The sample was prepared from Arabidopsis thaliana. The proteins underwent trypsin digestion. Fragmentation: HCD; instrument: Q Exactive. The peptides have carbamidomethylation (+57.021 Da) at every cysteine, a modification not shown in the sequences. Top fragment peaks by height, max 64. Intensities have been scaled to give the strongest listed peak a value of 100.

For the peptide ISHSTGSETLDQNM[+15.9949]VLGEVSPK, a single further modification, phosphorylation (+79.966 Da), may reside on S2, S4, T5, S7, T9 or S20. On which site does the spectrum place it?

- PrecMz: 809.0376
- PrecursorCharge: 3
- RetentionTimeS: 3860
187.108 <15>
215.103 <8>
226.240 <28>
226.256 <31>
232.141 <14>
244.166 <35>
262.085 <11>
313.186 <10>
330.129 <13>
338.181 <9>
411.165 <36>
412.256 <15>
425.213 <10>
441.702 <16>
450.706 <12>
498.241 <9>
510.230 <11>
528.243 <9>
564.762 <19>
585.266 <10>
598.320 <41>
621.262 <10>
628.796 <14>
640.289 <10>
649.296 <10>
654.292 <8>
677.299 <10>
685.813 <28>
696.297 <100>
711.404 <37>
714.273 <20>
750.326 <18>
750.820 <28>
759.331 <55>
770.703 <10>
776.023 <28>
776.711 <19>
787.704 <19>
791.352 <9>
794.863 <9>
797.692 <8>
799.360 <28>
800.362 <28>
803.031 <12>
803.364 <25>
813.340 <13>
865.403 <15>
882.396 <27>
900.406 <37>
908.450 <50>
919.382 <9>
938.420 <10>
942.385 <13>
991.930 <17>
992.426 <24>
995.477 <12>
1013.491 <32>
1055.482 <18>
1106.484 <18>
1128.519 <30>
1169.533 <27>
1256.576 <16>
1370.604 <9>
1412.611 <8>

The modification is assigned to S20: ISHSTGSETLDQNM[+15.9949]VLGEVS[+79.9663]PK. Evidence: y6 at 696.297, b14^2 at 759.331 and y8 at 908.450. Fits S20. Does not fit T9. When tested against y6 at 696.297, b14^2 at 759.331 and y8 at 908.450, the placement at S20 holds and the placement at S7 does not. Localization to S20 is in line with y6 at 696.297, b14^2 at 759.331 and y8 at 908.450; localization to T5 is not.

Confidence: 0.99
Peak labels:
m/z 244.166: y2
m/z 262.085: int. NM[+15.9949]
m/z 313.186: y3-H3PO4
m/z 338.181: b3
m/z 411.165: y3
m/z 412.256: y4-H3PO4
m/z 425.213: b4
m/z 441.702: b9-H2O^2
m/z 450.706: b9^2
m/z 498.241: b10-H2O^2
m/z 510.230: y4
m/z 528.243: y9^2
m/z 564.762: b11^2
m/z 585.266: y10^2
m/z 598.320: y6-H3PO4
m/z 621.262: y5-H2O
m/z 628.796: b12^2
m/z 640.289: y11-H2O^2
m/z 649.296: y11^2
m/z 677.299: b13-NH3^2
m/z 685.813: b13^2
m/z 696.297: y6
m/z 711.404: y7-H3PO4
m/z 750.326: b14-H2O^2
m/z 750.820: b14-NH3^2
m/z 759.331: b14^2
m/z 787.704: precursor-CH4SO^3
m/z 799.360: b8
m/z 800.362: b8 isotope
m/z 803.031: precursor-H2O^3
m/z 803.364: precursor-NH3^3
m/z 865.403: b16^2
m/z 882.396: b9-H2O
m/z 900.406: b9
m/z 908.450: y8
m/z 991.930: y18-H2O^2
m/z 992.426: y18-NH3^2
m/z 995.477: b10-H2O
m/z 1013.491: b10
m/z 1055.482: y9
m/z 1128.519: b11
m/z 1169.533: y10
m/z 1256.576: b12
m/z 1370.604: b13
m/z 1412.611: y12